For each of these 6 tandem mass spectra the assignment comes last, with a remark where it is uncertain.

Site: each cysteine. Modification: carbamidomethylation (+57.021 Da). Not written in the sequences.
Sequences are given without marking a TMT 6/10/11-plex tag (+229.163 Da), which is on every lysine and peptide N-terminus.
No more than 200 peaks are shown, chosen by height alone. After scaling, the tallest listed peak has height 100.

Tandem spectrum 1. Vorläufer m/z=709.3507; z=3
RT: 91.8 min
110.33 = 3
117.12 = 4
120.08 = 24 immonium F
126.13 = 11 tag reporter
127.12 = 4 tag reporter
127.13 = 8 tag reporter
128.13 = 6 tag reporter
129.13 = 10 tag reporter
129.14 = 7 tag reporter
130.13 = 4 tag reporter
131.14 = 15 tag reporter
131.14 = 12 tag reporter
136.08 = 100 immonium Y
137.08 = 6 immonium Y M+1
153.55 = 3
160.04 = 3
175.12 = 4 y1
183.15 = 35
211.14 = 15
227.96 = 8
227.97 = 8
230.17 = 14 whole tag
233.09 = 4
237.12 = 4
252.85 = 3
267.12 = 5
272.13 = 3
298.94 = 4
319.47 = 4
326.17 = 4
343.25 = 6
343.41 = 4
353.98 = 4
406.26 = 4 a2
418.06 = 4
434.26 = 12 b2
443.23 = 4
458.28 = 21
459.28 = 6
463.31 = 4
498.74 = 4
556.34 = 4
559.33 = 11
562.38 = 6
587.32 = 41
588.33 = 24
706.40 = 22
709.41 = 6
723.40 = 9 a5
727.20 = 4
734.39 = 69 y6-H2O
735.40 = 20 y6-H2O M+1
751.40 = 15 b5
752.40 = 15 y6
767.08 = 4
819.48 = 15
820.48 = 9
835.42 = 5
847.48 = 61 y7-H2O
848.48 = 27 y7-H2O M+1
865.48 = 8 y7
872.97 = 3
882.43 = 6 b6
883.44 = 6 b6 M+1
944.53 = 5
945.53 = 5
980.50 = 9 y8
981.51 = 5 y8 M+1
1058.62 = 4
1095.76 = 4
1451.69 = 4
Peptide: GFPGYMYTDLATIYER (confidence 0.75)

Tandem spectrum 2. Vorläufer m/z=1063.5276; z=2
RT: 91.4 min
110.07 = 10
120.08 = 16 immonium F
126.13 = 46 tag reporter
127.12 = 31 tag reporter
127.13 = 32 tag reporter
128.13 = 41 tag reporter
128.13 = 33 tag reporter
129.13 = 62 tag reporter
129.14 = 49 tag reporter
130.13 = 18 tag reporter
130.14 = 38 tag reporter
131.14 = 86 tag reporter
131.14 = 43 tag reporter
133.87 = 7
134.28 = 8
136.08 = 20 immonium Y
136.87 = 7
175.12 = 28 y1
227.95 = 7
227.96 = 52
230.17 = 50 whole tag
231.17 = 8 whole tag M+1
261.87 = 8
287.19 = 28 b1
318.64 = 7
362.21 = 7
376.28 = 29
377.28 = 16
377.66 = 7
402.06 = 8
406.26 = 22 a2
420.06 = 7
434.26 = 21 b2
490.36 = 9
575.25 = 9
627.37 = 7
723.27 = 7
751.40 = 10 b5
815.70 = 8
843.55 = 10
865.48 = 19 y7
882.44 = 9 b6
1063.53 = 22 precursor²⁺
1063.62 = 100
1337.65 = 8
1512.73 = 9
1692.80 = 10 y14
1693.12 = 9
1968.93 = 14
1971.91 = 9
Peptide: GFPGYMYTDLATIYER (confidence 0.90)

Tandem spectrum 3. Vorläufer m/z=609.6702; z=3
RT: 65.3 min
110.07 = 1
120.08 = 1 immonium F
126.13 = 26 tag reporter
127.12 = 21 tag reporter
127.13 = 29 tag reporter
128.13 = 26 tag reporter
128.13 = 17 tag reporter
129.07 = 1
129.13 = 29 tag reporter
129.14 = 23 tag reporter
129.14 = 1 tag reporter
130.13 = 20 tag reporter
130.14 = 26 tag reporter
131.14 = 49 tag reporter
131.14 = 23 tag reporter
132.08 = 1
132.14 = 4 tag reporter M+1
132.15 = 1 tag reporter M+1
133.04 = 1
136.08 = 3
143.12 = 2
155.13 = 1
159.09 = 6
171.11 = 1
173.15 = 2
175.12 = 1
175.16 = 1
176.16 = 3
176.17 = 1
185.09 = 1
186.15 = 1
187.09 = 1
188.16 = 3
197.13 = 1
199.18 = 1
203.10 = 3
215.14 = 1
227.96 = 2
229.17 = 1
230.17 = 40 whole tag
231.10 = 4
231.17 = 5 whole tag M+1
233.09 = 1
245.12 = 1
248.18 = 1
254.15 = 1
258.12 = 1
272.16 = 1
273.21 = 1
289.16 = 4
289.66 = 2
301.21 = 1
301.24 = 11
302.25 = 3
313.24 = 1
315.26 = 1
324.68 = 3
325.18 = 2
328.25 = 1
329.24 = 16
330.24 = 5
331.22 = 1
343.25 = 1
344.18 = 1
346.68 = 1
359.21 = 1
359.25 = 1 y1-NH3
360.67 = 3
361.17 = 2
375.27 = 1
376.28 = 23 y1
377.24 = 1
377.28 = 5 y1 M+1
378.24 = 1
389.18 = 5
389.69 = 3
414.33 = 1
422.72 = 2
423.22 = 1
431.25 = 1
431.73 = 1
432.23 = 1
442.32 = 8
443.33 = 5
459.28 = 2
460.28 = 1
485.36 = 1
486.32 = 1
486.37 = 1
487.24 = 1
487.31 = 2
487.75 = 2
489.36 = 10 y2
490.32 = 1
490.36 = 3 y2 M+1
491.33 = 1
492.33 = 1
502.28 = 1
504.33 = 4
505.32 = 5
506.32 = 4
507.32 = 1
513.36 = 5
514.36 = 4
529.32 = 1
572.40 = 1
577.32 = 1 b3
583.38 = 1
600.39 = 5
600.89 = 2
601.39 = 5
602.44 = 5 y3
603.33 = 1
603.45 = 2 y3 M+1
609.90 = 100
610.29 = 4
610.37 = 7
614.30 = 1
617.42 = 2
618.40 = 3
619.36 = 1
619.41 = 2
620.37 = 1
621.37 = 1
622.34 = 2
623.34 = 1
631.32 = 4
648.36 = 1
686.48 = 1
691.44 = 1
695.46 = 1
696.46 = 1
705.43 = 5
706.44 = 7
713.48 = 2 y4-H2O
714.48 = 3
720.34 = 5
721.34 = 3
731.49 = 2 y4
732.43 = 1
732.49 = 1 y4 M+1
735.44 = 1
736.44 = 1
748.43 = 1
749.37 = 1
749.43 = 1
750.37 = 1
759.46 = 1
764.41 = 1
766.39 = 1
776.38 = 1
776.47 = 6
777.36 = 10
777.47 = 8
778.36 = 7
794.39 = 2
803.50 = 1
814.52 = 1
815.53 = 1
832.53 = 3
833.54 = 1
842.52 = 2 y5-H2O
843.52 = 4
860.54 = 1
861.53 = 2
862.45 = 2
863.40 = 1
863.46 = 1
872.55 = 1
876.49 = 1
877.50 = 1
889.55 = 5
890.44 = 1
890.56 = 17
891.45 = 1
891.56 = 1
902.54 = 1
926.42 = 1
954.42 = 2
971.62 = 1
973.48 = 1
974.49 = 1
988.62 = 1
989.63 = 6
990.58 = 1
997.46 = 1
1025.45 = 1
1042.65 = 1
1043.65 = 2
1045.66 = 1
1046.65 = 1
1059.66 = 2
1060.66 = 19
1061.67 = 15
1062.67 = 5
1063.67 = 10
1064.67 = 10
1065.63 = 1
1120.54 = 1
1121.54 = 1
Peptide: SM(+15.99)LENFEEILK (confidence 0.75)

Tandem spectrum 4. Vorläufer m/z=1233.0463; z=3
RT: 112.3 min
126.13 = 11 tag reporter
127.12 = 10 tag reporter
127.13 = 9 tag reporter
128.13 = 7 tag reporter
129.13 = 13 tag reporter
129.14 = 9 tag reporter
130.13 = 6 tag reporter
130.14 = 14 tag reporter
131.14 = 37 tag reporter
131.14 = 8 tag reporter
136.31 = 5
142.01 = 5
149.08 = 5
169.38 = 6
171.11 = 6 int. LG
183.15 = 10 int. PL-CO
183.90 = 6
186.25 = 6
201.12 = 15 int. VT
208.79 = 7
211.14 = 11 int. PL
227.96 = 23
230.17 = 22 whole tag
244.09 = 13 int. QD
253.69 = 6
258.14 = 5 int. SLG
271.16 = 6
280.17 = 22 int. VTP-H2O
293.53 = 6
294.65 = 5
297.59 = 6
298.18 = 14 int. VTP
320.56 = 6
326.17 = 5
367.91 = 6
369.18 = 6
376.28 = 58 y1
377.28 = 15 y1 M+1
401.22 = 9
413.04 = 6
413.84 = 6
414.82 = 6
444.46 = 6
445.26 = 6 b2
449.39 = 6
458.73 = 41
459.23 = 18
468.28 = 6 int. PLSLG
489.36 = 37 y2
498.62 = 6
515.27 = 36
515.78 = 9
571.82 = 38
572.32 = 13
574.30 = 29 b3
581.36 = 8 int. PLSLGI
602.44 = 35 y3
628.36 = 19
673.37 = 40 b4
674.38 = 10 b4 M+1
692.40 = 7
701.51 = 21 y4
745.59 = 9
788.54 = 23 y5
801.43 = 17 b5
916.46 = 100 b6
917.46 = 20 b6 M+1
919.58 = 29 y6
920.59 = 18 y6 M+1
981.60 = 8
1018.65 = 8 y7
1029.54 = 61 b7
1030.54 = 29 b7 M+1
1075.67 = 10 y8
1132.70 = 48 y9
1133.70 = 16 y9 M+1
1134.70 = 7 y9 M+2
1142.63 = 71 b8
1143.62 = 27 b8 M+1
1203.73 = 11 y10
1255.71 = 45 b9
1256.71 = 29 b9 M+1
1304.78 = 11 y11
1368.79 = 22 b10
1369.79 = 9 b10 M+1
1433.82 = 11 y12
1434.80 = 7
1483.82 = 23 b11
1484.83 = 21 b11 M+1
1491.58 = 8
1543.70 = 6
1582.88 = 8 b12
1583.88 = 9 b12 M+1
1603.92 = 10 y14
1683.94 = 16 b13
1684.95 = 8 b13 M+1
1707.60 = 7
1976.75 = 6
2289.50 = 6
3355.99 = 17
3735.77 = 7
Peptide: SQEVQDLLLLDVTPLSLGIETAGGVMSVLIK (confidence 0.99)

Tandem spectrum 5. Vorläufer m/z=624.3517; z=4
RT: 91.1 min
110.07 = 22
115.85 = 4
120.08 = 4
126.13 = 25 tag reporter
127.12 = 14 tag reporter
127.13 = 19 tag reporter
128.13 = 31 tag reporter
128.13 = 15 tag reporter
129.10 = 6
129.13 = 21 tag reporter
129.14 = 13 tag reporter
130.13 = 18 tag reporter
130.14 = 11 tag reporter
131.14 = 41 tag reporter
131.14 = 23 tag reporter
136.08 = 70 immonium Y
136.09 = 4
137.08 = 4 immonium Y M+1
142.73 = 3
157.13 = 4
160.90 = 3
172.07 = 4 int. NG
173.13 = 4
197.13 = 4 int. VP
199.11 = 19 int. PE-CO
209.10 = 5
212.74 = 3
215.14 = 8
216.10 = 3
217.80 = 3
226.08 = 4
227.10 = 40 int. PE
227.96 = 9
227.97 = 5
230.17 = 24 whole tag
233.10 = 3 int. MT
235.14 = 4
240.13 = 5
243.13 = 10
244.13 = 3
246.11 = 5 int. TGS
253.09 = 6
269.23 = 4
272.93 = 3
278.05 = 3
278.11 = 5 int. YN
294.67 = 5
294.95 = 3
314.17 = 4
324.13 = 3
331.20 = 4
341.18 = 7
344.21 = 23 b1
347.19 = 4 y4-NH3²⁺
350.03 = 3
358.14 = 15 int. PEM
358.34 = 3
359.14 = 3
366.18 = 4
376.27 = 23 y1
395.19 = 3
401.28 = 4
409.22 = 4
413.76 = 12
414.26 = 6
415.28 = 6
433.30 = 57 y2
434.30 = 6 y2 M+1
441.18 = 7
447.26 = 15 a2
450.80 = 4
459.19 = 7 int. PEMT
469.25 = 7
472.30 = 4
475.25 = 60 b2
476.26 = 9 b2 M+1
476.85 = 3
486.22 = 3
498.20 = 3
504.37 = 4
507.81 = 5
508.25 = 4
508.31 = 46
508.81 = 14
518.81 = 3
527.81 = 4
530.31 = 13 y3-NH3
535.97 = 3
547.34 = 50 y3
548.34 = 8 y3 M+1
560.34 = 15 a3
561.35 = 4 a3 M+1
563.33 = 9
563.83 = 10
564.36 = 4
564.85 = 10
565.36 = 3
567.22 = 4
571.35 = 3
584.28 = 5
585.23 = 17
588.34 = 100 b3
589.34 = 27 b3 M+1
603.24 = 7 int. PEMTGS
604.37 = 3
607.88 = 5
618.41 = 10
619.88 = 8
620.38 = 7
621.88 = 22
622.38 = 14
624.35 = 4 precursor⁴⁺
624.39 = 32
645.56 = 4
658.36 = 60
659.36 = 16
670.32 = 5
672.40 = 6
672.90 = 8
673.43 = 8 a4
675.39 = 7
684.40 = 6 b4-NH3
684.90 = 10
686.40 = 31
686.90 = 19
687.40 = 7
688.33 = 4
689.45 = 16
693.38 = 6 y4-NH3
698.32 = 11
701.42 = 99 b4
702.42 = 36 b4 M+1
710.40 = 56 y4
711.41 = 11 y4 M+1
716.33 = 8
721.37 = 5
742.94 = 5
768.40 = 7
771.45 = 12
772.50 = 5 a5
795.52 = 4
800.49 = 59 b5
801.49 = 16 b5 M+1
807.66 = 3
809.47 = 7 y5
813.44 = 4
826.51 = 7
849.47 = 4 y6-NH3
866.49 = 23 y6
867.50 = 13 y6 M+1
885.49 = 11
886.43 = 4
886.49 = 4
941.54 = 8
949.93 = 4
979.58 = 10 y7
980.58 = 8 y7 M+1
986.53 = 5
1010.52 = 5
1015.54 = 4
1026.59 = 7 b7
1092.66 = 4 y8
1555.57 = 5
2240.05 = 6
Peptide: NMIIVPEMTGSIIGVYNGK (confidence 0.99)

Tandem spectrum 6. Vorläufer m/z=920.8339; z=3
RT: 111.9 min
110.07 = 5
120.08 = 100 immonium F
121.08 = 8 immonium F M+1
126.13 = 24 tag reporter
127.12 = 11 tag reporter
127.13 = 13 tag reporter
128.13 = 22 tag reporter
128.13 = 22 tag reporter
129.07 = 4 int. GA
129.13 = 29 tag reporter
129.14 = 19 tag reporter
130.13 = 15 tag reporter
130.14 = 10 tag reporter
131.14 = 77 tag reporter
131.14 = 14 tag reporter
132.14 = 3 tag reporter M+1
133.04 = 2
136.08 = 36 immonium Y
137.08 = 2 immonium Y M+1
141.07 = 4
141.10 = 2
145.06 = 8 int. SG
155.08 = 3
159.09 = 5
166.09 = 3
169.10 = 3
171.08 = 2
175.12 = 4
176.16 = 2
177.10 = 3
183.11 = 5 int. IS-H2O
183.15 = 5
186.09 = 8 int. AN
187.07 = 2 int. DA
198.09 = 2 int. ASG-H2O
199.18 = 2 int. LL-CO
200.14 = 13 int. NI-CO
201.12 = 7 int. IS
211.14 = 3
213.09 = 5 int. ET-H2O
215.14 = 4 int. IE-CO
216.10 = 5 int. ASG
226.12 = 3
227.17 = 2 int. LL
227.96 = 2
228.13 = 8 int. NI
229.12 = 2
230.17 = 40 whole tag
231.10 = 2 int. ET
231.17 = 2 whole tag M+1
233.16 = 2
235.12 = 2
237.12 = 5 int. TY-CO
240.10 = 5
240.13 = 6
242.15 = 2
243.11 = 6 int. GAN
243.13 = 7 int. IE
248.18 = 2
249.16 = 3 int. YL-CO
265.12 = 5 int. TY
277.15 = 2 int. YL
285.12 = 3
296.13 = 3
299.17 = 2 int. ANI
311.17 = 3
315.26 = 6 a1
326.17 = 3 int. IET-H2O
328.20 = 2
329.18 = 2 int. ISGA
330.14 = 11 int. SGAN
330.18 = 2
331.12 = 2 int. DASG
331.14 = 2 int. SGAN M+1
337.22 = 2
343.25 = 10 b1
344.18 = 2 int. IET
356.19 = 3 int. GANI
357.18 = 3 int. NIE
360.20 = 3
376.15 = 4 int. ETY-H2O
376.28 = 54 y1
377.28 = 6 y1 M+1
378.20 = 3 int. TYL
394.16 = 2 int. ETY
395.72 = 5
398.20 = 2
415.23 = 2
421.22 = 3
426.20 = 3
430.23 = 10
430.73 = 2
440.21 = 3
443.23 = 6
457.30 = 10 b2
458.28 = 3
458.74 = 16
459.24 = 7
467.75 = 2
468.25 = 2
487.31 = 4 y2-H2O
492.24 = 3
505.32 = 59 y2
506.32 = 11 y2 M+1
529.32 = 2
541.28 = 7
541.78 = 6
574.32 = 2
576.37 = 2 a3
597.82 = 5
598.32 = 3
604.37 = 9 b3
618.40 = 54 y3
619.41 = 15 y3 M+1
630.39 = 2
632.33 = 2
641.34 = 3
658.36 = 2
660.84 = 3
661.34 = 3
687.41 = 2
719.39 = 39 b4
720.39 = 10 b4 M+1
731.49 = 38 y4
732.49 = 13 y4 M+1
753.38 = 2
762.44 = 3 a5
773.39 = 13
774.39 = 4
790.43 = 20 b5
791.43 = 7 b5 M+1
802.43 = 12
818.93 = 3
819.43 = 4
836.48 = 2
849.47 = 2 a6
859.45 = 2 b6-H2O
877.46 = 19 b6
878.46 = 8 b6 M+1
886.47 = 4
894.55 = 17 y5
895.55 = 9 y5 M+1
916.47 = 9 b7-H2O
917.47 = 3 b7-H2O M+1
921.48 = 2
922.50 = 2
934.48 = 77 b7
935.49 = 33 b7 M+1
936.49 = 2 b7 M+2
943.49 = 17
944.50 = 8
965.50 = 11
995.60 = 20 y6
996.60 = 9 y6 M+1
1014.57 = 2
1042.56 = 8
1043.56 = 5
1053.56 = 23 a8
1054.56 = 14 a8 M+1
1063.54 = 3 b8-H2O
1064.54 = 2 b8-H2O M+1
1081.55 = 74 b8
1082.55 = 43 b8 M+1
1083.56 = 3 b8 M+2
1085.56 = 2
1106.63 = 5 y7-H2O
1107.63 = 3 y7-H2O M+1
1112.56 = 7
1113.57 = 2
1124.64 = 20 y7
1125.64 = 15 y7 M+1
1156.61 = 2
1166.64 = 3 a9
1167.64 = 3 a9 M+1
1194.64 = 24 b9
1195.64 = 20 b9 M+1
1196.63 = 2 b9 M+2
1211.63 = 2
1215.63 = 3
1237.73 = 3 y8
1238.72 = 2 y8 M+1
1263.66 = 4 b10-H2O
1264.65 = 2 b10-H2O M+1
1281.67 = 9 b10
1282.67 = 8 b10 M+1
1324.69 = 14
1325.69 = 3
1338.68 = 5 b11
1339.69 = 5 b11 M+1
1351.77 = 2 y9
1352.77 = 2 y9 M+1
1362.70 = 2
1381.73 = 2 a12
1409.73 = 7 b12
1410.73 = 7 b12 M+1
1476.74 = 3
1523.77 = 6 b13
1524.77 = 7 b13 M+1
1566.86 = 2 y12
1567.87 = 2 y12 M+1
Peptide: INFDASGFISGANIETYLLEK (confidence 0.99)

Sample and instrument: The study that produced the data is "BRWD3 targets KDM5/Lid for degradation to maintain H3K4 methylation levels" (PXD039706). Species of origin: Drosophila melanogaster. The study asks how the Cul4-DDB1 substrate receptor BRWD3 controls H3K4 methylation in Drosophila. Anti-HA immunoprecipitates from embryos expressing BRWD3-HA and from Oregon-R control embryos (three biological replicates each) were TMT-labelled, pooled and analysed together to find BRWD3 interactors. Recorded for this sample: material: embryos; time: 18-24 h after egg laying; extract: anti-HA immunoprecipitation; mixed conditions: BRWD3-HA IP and Oregon-R control IP, 3 replicates each. Proteolysis was carried out with trypsin. Measured on Orbitrap Fusion (HCD).